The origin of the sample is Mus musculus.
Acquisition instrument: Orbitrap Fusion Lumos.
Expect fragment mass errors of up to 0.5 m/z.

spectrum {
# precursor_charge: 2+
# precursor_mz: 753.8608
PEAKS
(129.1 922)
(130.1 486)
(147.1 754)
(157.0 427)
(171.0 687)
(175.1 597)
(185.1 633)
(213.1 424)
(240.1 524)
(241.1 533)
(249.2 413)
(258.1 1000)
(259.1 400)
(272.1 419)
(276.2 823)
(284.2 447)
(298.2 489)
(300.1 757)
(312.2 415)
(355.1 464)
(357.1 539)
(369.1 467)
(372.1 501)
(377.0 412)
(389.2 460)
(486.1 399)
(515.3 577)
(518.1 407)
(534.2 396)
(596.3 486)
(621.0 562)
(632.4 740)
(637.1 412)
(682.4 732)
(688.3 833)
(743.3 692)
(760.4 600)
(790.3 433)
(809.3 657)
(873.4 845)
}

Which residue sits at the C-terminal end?
Lysine, i.e. K.

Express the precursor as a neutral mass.
Taking the proton mass 1.00728 off the m/z and then multiplying by 2 gives 1505.707 Da.

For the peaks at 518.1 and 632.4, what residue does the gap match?
The gap is 114.3, which matches asparagine (N), residue mass 114.0.

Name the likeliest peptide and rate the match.
M[Oxidation]TQEQLQNELEK
Estimated confidence: confident, 99%

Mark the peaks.
147.1 [y1], 276.2 [y2], 389.2 [y3], 518.1 [y4], 632.4 [y5], 760.4 [y6], 873.4 [y7], 249.2 [b2], 377.0 [b3], 129.1 [y1-H2O]